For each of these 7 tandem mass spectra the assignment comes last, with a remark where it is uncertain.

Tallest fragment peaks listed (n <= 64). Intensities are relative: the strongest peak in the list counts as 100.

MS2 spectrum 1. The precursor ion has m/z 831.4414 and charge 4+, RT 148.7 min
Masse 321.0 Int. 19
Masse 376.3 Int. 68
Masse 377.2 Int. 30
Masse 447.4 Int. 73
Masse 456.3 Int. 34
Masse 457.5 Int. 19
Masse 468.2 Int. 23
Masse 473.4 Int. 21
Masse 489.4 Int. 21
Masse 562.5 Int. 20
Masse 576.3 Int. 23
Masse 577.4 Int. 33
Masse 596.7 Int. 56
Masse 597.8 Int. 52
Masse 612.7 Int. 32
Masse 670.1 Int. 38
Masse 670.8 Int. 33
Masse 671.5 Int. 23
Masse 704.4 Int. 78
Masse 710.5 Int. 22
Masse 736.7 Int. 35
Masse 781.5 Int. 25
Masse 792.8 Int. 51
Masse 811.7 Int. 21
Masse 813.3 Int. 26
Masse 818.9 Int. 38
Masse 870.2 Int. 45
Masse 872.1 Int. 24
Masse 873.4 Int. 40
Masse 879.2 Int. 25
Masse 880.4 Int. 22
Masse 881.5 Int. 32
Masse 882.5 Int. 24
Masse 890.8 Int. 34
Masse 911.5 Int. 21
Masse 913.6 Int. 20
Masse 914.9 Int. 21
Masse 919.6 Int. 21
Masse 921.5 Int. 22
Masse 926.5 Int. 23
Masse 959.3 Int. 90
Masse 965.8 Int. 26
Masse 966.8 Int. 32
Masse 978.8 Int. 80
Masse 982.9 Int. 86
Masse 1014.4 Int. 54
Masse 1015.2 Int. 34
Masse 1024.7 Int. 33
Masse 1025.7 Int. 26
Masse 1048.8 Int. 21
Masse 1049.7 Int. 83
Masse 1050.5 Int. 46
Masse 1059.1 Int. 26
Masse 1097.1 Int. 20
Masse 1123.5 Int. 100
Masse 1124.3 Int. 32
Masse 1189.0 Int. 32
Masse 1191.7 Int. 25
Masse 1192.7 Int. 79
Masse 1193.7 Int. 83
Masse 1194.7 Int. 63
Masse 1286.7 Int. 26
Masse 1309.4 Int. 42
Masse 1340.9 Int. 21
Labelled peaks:
1123.5,b19 2+
1049.7,b18 2+
978.8,b16 2+
704.4,y4
447.4,y2
376.3,y1
1014.4,b17 2+
792.8,b13 2+
1309.4,b22 2+
1024.7,b8
1189.0,b20 2+
1025.7,b8 13C
576.3,y3
473.4,y6 2+
911.5,b7
Possible peptides: {"[+229.1629]-IAAQLQGIEADMLDQEAAFMQIQEAK[+229.1629] selected as M+2": "strong"}
Backbone bonds with an ion: 12 of 25
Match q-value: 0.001
Stretches of unproven order: I1-G7, E9-L13, D14-E16, Q21-I22

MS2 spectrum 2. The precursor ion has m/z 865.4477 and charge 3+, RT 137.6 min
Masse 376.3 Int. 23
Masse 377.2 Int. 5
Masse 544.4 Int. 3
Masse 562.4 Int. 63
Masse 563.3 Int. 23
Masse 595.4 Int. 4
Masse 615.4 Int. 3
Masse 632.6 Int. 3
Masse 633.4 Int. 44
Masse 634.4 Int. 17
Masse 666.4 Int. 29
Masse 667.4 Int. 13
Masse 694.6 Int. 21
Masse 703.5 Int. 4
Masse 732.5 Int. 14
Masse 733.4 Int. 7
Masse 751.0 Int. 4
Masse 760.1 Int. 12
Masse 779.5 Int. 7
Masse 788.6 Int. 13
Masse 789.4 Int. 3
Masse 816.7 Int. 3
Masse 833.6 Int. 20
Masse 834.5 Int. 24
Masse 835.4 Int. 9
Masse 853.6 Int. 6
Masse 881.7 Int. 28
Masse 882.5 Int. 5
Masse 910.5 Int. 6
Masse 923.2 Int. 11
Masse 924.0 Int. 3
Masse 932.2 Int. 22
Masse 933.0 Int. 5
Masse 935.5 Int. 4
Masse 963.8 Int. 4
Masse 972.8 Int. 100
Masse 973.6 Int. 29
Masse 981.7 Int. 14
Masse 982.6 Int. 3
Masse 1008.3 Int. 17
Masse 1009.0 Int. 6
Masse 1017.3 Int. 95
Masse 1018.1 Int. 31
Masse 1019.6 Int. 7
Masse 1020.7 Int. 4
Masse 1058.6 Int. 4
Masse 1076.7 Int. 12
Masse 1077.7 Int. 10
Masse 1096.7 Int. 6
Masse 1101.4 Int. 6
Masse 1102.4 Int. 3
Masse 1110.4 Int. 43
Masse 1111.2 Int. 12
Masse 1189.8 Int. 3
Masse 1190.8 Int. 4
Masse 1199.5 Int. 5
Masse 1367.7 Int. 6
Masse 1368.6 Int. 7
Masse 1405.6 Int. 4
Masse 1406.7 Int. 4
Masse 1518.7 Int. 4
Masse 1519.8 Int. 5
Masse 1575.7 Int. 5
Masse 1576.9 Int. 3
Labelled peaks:
972.8,b18-H2O 2+
1017.3,b19 2+
562.4,y2
633.4,y3
1110.4,b20 2+
666.4,b4
881.7,b16 2+
834.5,b6
376.3,y1
563.3,y2 13C
932.2,b17 2+
694.6,b13-H2O 2+
833.6,y5
1008.3,b19-H2O 2+
634.4,y3 13C
981.7,b18 2+
732.5,y4
788.6,b15 2+
667.4,b4 13C
1076.7,y7
760.1,b14 2+
923.2,b17-H2O 2+
1077.7,y7 13C
835.4,b6 13C
733.4,y4 13C
1019.6,y6
779.5,b15-H2O 2+
377.2,y1 13C
1575.7,b15
1519.8,b14 13C
703.5,b13 2+
1020.7,y6 13C
935.5,b7
1518.7,b14
1406.7,b13 13C
1058.6,y7-H2O
751.0,b14-H2O 2+
1405.6,b13
544.4,y2-H2O
1576.9,b15 13C
615.4,y3-H2O
1189.8,y8
Possible peptides: {"[+229.1629]-YDSAPATDGSGT[-18.0106]ALGWTVAWK[+229.1629]": "very weak", "[+229.1629]-YDSAPATD[-18.0106]GSGTALGWTVAWK[+229.1629]": "very weak", "[+229.1629]-YDSAPATDGS[-18.0106]GTALGWTVAWK[+229.1629]": "very weak"}
The site of the modification is ambiguous.

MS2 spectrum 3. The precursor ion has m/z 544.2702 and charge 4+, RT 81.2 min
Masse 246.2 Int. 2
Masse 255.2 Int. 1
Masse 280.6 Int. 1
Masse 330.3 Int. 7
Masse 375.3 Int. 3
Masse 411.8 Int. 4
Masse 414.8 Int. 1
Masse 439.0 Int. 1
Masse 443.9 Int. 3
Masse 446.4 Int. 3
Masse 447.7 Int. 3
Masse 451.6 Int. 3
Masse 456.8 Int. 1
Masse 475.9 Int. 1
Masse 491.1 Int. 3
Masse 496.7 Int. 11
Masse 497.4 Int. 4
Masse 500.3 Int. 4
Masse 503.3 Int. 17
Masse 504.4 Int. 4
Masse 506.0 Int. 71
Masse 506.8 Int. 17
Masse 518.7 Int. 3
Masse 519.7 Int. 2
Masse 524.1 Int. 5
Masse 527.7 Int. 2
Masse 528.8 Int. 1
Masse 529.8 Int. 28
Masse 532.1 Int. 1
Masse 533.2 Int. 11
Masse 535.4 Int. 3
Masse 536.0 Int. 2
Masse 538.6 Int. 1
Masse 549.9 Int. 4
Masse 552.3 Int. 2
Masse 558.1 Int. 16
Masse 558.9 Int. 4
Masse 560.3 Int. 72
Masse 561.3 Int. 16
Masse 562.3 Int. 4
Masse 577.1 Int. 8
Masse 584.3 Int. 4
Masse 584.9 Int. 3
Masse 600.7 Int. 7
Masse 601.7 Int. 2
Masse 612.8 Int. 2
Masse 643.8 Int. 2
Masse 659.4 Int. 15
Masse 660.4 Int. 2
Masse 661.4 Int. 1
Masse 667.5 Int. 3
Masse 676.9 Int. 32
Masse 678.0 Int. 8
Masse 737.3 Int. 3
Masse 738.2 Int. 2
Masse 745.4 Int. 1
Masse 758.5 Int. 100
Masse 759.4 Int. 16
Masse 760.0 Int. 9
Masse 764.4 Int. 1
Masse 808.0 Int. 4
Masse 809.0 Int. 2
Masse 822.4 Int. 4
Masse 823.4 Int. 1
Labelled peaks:
758.5,b12 2+
560.3,y6
676.9,b11 2+
529.8,y11-H2O 2+
503.3,y5
561.3,y6 13C
659.4,y7
822.4,y8
584.3,b9 2+
808.0,b13 2+
375.3,y3
446.4,y4
612.8,b10 2+
660.4,y7 13C
823.4,y8 13C
Possible peptides: {"[+229.1629]-NAHSATTWS[-18.0106]GQYVGGAEAR": "weak", "[+229.1629]-NAHSAT[-18.0106]TWSGQYVGGAEAR": "very weak", "[+229.1629]-NAHSATT[-18.0106]WSGQYVGGAEAR": "very weak", "[+229.1629]-NAHS[-18.0106]ATTWSGQYVGGAEAR": "very weak"}
The site of the modification is ambiguous.

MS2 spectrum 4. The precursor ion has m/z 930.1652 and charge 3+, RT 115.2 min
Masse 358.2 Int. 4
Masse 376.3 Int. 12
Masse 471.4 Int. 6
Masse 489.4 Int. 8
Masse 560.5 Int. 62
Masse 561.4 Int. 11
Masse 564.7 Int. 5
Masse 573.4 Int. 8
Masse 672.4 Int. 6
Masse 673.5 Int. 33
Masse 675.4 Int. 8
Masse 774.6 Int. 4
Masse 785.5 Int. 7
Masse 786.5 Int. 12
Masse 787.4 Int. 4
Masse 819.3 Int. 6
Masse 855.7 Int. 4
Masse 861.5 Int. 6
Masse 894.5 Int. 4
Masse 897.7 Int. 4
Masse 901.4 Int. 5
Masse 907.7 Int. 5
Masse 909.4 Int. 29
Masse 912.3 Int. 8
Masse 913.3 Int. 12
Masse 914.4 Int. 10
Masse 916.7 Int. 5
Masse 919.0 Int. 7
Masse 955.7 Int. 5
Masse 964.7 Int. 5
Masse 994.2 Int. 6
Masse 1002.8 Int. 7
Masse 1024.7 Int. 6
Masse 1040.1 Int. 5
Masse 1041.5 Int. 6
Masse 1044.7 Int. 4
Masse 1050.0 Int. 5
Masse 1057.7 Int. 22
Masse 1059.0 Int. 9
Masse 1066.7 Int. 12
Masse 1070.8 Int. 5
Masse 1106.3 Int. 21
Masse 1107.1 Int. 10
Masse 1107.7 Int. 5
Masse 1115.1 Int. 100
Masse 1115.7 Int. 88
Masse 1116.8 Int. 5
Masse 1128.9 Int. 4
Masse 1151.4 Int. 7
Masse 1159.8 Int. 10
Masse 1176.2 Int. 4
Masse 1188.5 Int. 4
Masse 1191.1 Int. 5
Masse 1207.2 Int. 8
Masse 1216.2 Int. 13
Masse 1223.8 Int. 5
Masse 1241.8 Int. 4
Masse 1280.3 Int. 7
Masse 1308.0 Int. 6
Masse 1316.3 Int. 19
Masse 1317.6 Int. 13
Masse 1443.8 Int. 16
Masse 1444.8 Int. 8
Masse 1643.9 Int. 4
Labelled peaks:
1115.1,b18 2+
560.5,y3
673.5,y10 2+
1057.7,b17 2+
1106.3,b18-H2O 2+
1443.8,b11
1216.2,y20 2+
376.3,y1
786.5,y5-H2O
561.4,y3 13C
1159.8,y19 2+
1059.0,y17 2+
675.4,y4
573.4,y8 2+
1207.2,b20 2+
489.4,y2
1444.8,b11 13C
785.5,b5
1002.8,y16 2+
672.4,b4
861.5,y6
1041.5,b7
1050.0,y17-H2O 2+
964.7,b15 2+
1223.8,b9-H2O
774.6,y12 2+
1643.9,b13
1241.8,b9
787.4,y5-H2O 13C
358.2,b1
Possible peptides: {"[+229.1629]-QISNLQQSISDAEQRGEN[+0.9840]ALK[+229.1629]": "very strong"}
Precursor mass error: -1.1 ppm
Backbone bonds with an ion: 13 of 20
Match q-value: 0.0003
Stretches of unproven order: S3-N4, S8-I9, S10-D11, A12-E13, Q14-R15, G16-E17

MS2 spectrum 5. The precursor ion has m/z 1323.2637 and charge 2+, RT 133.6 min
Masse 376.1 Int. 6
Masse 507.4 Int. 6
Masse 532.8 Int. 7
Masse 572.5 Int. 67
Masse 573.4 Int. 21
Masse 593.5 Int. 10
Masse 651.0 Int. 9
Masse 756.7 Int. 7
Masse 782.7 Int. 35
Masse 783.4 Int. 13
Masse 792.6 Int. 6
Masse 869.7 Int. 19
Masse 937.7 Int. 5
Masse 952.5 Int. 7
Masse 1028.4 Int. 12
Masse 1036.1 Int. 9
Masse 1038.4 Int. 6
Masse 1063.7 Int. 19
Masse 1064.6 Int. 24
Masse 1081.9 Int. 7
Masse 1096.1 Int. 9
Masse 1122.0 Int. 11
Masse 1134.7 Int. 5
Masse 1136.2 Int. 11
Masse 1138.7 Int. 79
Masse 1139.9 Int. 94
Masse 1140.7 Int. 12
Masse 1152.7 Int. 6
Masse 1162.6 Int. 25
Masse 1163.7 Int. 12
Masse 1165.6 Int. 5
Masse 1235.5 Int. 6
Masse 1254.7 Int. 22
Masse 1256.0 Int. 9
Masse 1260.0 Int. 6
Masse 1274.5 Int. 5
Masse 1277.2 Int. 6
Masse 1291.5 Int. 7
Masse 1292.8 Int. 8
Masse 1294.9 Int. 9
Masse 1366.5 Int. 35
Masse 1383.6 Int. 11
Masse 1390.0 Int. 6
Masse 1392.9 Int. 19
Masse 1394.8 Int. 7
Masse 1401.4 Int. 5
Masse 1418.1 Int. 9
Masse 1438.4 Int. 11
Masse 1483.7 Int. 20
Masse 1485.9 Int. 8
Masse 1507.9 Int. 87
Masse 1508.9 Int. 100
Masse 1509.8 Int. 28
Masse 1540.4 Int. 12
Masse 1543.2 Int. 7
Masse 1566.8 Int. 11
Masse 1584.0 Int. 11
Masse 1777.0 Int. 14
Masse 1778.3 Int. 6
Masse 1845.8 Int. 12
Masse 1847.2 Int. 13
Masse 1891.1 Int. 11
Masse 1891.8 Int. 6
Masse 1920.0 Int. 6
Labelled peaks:
1508.9,b11 13C
1507.9,b11
1138.7,y9
572.5,y3
782.7,y5
1162.6,b8
1064.6,y8-NH3
573.4,y3 13C
1483.7,y12
1392.9,b10
1063.7,b7
869.7,b5
1777.0,y15
1163.7,b8 13C
593.5,b3
1096.1,y18 2+
1081.9,y8
756.7,b4
376.1,y1
1134.7,a8
Possible peptides: {"[+229.1629]-LLHYLGHVMVN[+0.9840]GPTTPIPVK[+229.1629]": "very strong"}
Precursor mass error: -2.0 ppm
Backbone bonds with an ion: 12 of 19
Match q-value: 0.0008
Stretches of unproven order: L1-L2, G6-H7, M9-V10, P13-T15, P16-I17, P18-V19

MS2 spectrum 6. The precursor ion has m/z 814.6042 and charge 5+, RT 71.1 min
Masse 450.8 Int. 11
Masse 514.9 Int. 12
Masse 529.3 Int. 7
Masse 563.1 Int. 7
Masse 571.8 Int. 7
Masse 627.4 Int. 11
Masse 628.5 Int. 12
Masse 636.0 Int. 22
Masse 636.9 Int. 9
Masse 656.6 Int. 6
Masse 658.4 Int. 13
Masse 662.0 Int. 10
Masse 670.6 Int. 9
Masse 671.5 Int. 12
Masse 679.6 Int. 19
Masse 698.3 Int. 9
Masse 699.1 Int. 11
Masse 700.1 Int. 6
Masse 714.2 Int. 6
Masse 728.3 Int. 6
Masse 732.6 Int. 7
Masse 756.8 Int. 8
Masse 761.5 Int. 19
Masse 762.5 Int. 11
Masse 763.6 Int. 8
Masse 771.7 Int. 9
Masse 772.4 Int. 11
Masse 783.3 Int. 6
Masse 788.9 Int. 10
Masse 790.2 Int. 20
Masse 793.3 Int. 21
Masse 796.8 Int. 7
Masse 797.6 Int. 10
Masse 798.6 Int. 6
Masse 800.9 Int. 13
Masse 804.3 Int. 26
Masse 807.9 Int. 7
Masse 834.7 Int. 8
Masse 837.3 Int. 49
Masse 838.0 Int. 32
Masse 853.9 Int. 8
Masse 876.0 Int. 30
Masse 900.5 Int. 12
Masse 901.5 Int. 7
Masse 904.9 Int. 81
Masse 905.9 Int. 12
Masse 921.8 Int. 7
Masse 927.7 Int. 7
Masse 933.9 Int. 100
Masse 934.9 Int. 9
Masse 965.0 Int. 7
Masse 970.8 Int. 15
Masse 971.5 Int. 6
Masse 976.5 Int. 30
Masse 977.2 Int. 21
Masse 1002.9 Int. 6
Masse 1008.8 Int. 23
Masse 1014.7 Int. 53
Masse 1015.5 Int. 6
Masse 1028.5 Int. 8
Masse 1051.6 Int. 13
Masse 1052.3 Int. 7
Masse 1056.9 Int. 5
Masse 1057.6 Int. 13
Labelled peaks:
933.9,y24 3+
904.9,y23 3+
837.3,y21 3+
976.5,y25 3+
658.4,b4
900.5,b6
772.4,b5
834.7,y16 2+
1028.5,b7
529.3,b3
901.5,b6 13C
728.3,y6-H2O
Possible peptides: {"[+229.1629]-EVAENQQNQSSDPEEEK[+229.1629]GSQPPPAAESQSSLRR selected as M+1": "strong"}
Backbone bonds with an ion: 10 of 32
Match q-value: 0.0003
Stretches of unproven order: E1-A3, S11-D12, P13-K17, G18-R33

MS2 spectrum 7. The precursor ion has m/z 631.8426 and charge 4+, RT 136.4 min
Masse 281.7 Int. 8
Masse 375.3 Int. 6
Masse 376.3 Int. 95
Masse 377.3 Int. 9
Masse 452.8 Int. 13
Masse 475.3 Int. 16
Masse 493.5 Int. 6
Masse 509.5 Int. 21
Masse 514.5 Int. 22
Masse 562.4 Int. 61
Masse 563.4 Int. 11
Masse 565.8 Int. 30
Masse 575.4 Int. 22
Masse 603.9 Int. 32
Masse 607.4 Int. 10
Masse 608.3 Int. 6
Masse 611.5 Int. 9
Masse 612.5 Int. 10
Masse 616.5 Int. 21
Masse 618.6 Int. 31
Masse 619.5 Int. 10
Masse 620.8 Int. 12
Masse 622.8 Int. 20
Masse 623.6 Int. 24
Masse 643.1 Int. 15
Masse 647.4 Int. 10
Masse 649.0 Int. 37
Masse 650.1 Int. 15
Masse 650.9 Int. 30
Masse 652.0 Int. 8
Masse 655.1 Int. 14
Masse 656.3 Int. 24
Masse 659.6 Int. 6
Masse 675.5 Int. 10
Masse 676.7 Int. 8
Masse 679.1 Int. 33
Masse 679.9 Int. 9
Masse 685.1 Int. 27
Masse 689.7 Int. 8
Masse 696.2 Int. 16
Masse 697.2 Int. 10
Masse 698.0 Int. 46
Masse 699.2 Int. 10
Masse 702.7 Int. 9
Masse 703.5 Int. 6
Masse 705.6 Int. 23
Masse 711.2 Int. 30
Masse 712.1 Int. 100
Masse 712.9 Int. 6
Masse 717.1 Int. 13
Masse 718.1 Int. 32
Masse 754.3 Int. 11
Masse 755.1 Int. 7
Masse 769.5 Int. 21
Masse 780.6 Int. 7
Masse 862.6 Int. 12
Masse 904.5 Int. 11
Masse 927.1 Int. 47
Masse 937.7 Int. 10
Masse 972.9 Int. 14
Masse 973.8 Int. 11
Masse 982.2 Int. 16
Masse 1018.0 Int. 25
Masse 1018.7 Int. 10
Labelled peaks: no ion series assigned
Possible peptides: unidentified

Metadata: Sample: Homo sapiens. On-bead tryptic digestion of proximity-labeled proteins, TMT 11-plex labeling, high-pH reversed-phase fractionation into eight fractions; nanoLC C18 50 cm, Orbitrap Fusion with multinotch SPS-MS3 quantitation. Digest: trypsin. The fragmentation method was CID, and the measurements were made on Orbitrap Fusion. Expect fragment mass errors of up to 0.5 m/z.